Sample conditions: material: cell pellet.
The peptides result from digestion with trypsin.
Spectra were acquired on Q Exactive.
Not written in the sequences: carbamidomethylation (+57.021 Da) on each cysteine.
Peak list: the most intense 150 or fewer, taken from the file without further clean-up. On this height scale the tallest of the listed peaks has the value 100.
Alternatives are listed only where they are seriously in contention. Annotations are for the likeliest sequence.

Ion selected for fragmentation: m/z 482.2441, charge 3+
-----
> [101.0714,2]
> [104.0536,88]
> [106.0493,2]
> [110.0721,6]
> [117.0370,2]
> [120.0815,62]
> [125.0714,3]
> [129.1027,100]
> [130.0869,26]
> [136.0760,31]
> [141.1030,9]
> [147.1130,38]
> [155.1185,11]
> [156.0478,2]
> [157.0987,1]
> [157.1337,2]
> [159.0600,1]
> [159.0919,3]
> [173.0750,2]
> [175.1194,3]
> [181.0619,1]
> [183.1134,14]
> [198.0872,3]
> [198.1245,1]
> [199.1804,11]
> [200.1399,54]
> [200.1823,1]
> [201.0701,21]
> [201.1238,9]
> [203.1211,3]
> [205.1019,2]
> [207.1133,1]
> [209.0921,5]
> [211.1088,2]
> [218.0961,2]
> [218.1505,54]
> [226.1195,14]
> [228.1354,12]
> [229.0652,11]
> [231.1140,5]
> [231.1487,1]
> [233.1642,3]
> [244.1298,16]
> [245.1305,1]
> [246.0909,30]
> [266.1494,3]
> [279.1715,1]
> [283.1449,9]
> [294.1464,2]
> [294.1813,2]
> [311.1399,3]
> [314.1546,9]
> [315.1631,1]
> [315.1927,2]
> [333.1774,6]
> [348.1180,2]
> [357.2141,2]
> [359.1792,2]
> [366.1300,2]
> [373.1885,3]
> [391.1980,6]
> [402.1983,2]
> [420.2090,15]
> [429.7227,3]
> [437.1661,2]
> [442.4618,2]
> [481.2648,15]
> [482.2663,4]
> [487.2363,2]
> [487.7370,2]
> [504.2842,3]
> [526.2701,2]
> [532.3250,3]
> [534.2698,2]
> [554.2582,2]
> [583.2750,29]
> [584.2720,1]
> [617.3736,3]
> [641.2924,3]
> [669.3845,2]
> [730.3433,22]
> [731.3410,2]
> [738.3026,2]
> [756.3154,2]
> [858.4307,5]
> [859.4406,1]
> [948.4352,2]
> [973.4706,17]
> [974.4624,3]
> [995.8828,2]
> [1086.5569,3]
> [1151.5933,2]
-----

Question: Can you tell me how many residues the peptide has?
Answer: 12 residues.

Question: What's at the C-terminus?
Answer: Lysine, symbol K.

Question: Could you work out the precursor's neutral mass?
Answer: Mass (neutral) 1443.710 Da, computed as (m/z − 1.00728) × 3.

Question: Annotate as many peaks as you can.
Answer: y1 +K (147.1130) | y2 +A (218.1505) | y3 +D (333.1774) | y4 +S (420.2090) | y5 +Y (583.2750) | y6 +F (730.3433) | y7 +K (858.4307) | y7²⁺ (429.7227) | y8 +D (973.4706) | y8²⁺ (487.2363) | y9 +I (1086.5569) | b2 +MN (246.0909) | b3 +I (359.1792) | y1-H2O (129.1027) | y1-NH3 (130.0869) | y2-H2O (200.1399) | y2-NH3 (201.1238) | y3-H2O (315.1631) | y4-H2O (402.1983) | b2-NH3 (229.0652) | b11-NH3²⁺ (641.2924) | a2 (218.0961) | int NI (228.1354) | int DK (244.1298) | int FY-CO (283.1449) | int FY (311.1399) | int YSD-H2O (348.1180) | int IDK (357.2141) | int YSD (366.1300) | int DKF (391.1980) | int YSDA (437.1661) | int IDKF (504.2842) | int KFYS (526.2701) | immonium M (104.0536) | immonium F (120.0815) | immonium Y (136.0760) | int DK+i (245.1305) | y6+i (731.3410) | y7+i (859.4406)

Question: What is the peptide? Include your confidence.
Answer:
#1 MNIIDKFYSDAK	near certain, 99%

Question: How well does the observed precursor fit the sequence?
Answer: Referenced to the computed m/z of 482.2429, the error is +2.5 ppm.